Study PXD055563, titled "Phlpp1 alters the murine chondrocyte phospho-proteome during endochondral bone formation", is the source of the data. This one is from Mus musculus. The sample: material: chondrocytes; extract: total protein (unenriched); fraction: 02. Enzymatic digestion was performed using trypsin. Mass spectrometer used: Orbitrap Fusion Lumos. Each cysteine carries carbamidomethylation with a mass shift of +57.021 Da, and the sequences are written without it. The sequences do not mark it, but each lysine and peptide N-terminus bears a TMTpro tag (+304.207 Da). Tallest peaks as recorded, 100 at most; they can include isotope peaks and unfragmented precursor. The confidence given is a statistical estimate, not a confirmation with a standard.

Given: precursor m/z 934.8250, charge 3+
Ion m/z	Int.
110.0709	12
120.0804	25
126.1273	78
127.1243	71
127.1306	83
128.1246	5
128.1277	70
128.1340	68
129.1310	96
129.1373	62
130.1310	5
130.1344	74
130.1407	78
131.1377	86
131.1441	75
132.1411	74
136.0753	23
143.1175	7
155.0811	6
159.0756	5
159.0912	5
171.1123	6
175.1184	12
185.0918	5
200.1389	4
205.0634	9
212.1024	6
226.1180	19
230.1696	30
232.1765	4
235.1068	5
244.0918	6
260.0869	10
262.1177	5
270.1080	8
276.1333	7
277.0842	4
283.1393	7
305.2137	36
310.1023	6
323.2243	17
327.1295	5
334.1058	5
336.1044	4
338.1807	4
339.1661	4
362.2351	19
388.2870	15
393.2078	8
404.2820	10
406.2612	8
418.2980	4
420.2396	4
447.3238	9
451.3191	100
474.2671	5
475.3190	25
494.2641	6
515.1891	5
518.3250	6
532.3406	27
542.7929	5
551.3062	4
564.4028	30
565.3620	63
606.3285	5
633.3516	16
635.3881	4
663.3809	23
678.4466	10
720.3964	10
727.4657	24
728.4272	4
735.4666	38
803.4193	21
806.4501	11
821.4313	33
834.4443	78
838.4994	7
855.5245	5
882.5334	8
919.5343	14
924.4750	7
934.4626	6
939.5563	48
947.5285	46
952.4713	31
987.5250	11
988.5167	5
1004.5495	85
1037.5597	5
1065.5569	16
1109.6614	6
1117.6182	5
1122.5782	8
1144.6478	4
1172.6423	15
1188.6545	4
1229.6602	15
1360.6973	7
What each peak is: imm(F) = 120.0804, reporter ion = 126.1273, reporter ion = 127.1243, reporter ion = 127.1306, reporter ion = 128.1246, reporter ion = 128.1277, reporter ion = 128.1340, reporter ion = 129.1310, reporter ion = 129.1373, reporter ion = 130.1310, reporter ion = 130.1344, reporter ion = 130.1407, reporter ion = 131.1377, reporter ion = 131.1441, reporter ion = 132.1411, internal IG-CO = 143.1175, internal GP = 155.0811, internal IG = 171.1123, internal GM(ox) = 205.0634, internal GPA = 226.1180, internal GFG = 262.1177, internal M(ox)E = 277.0842, internal GPAG = 283.1393, cleaved tag = 305.2137, internal GM(ox)E = 334.1058, internal MGM(ox) = 336.1044, b1 = 362.2351, a2 = 447.3238, y1 = 451.3191, b2 = 475.3190, b3 = 532.3406, y2 = 565.3620, a4 = 635.3881, b4 = 663.3809, y3 = 678.4466, b5 = 720.3964, y4 = 735.4666, a6 = 806.4501, b6 = 834.4443, y5 = 882.5334, a7 = 919.5343, y6 = 939.5563, b7 = 947.5285, b8-NH3 = 987.5250, b8 = 1004.5495, y8 = 1109.6614, a10 = 1144.6478, b10 = 1172.6423, b11 = 1229.6602, b12 = 1360.6973
Best hit: GIGMGNLGPAGMGM(ox)EGIGFGINK
Probability: 90%
Close rivals: GIGMGNLGPAGM(ox)GMEGIGFGINK (10%)
PTMs: oxidation on M14 | Chemical formula: C109[13C]14H202N28[15N]4O35S3 | Precursor error: +0.3 ppm | Backbone bonds with an ion: 18 of 22 | Observed mass: 2801.453 Da | Order not fixed by the main ion series: P9-A10, G13-E15, G16-I17